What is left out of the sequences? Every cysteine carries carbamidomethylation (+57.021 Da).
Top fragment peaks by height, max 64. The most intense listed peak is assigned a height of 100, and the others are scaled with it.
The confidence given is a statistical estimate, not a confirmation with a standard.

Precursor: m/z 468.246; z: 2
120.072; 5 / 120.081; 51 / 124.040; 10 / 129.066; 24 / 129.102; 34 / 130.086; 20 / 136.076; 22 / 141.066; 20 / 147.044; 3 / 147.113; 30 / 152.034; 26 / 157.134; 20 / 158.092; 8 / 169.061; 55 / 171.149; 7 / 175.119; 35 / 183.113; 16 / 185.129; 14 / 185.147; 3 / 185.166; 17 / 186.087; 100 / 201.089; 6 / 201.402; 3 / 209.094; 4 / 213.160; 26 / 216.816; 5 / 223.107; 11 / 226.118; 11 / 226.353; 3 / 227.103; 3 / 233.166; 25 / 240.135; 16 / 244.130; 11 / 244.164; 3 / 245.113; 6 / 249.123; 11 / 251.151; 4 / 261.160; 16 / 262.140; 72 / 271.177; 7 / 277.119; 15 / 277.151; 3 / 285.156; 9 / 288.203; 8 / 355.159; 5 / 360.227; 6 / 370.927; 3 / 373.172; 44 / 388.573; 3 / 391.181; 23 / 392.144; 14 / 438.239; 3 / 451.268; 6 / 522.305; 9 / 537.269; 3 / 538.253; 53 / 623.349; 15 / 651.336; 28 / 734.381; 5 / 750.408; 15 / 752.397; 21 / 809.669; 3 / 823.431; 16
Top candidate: GQVLFEDK, 0.99
PTMs: none
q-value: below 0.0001
Source protein: Na(+)-translocating NADH-quinone reductase subunit A (nqrA, B4EUT4)
Precursor neutral mass: 934.477 Da
Order not fixed by the main ion series: G1-Q2
Peak assignments: 120.081 immonium F, 129.102 y1-H2O, 130.086 y1-NH3, 147.113 y1, 158.092 a2, 169.061 b2-NH3, 185.166 VL-CO internal, 186.087 b2, 213.160 VL internal, 233.166 LF-CO internal, 244.130 y2-H2O, 245.113 y2-NH3, 249.123 FE-CO internal, 261.160 LF internal, 262.140 y2, 277.119 FE internal, 285.156 b3, 360.227 VLF internal, 373.172 y3-H2O, 391.181 y3, 392.144 FED internal, 538.253 y4, 651.336 y5, 750.408 y6
Another precursor seems to contribute: LAETAYIR, 2+, precursor 468.76. Ions: 175.119 y1, 185.129 b2, 288.203 y2, 451.268 y3, 522.305 y4, 623.349 y5, 752.397 y6, 823.431 y7

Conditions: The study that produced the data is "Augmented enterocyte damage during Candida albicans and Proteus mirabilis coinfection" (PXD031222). The study covers Candida albicans and Proteus mirabilis HI4320. Sample conditions: strain: HI4320; medium: KBM cell culture medium; treatment: none (unconditioned medium); time: 5 h. Cleavage enzyme: trypsin. The mass spectrometer used for acquisition was Q Exactive HF.